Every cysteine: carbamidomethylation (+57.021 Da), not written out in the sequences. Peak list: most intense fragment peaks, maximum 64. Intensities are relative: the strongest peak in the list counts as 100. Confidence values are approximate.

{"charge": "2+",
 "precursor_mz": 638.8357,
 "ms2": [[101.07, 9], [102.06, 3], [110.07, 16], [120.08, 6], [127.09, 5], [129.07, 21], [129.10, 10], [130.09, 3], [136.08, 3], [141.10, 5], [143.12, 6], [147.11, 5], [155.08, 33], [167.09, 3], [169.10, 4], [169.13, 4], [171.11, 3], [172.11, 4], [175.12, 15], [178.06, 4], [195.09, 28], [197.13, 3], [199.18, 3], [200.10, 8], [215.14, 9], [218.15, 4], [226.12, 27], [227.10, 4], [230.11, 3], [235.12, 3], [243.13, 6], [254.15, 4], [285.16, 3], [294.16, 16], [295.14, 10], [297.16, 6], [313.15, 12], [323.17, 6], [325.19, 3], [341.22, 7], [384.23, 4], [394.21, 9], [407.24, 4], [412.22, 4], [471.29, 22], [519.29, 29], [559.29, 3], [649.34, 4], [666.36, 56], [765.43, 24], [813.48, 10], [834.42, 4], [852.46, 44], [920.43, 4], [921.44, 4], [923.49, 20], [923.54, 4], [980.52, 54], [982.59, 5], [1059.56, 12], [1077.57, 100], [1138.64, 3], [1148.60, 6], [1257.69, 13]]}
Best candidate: GAAPGASVFGTSVR (prob. 99%)
PTMs: none
Theoretical neutral mass: 1275.6571 Da
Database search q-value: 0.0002
Peak assignments:
* 101.07 = a2
* 120.08 = Imm-F
* 127.09 = int PG-CO
* 129.07 = b2
* 141.10 = int AP-CO
* 155.08 = int PG
* 169.10 = int AP
* 172.11 = a3
* 175.12 = y1
* 200.10 = b3
* 226.12 = int APG
* 297.16 = b4
* 313.15 = int PGAS
* 412.22 = int PGASV
* 519.29 = y5
* 559.29 = int PGASVF
* 649.34 = y6-NH3
* 666.36 = y6
* 765.43 = y7
* 852.46 = y8
* 923.49 = y9
* 980.52 = y10
* 1059.56 = y11-H2O
* 1077.57 = y11
* 1148.60 = y12

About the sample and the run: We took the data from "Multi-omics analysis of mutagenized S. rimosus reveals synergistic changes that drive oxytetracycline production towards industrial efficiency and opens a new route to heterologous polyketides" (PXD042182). The sample was taken from Streptomyces rimosus subsp. rimosus. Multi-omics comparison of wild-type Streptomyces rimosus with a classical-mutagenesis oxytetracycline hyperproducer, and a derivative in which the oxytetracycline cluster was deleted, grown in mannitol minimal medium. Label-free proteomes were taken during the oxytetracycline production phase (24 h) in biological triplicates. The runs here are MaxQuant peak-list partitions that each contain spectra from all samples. Experimental condition: material: cells. The peptides result from digestion with trypsin. The mass spectrometer was Q Exactive HF. The software merged each recognised isotope cluster into one peak at charge 1.